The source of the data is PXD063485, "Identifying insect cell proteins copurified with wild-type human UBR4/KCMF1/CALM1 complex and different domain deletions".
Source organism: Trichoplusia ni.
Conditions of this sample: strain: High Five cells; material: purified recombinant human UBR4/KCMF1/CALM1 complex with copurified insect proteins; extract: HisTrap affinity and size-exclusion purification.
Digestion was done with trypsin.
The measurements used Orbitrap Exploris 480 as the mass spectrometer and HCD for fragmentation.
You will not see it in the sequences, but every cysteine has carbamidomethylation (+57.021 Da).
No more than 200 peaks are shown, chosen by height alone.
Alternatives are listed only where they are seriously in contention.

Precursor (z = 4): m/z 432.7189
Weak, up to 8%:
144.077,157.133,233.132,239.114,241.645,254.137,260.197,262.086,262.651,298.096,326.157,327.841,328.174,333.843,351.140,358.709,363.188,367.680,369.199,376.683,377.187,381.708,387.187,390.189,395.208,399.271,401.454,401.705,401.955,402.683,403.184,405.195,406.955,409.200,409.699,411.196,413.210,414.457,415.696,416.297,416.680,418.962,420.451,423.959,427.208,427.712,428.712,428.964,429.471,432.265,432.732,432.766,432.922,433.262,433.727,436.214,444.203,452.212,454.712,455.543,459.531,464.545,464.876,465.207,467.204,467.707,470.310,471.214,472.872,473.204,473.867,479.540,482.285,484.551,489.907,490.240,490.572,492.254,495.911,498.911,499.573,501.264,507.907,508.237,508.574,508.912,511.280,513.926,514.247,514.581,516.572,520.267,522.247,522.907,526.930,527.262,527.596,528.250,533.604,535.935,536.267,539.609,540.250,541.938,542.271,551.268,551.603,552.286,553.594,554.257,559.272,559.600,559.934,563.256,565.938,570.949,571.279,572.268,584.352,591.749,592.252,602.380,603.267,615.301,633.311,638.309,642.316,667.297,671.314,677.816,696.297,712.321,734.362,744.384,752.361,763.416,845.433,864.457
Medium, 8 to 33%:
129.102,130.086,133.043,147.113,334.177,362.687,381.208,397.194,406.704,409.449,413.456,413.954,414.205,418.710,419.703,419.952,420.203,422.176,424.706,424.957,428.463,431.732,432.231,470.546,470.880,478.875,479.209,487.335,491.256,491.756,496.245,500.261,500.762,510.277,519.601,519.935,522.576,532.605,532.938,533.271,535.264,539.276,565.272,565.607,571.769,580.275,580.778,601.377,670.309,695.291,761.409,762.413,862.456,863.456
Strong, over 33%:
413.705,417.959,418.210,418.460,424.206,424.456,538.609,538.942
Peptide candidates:
* NGGRALCHTCNARIK, very strong, 99%
Mods: only the fixed ones
Chemical formula: C68H118N28O21S2
Calculated mass: 1726.8468 Da
Precursor mass error: -0.2 ppm
Intensity explained: 28%
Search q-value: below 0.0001
Protein match: LIM domain-containing protein (LOC113496330, A0A7E5VSH9)
Residues: 116-130
Organism: Trichoplusia ni
Marked peaks: 129.102 -> y1-18, 130.086 -> y1-17, 133.043 -> immonium C(cam), 144.077 -> a2, 147.113 -> y1, 260.197 -> y2, 333.843 -> y8(3+), 334.177 -> y8(3+) M+1, 381.208 -> y6(2+), 381.708 -> y6(2+) M+1, 387.187 -> y9(3+), 399.271 -> y3-17, 416.297 -> y3, 428.463 -> parent-17(4+), 428.712 -> parent-17(4+) M+1, 428.964 -> parent-17(4+) M+2, 470.310 -> y4-17, 487.335 -> y4, 491.256 -> y8-18(2+), 491.756 -> y8-18(2+) M+1, 492.254 -> y8-18(2+) M+2, 500.261 -> y8(2+), 500.762 -> y8(2+) M+1, 501.264 -> internal RALC, 519.601 -> y13(3+), 519.935 -> y13(3+) M+1, 520.267 -> y13(3+) M+2, 538.609 -> y14(3+), 538.942 -> y14(3+) M+1, 539.276 -> y14(3+) M+2, 539.609 -> y14(3+) M+3, 552.286 -> b6-17, 571.769 -> y9-17(2+), 572.268 -> y9-17(2+) M+1, 580.275 -> y9(2+), 580.778 -> y9(2+) M+1, 584.352 -> y5-17, 601.377 -> y5, 602.380 -> y5 M+1, 712.321 -> b7-17, 744.384 -> y6-17, 761.409 -> y6, 762.413 -> y6 M+1, 763.416 -> y6 M+2, 845.433 -> y7-17, 862.456 -> y7, 863.456 -> y7 M+1, 864.457 -> y7 M+2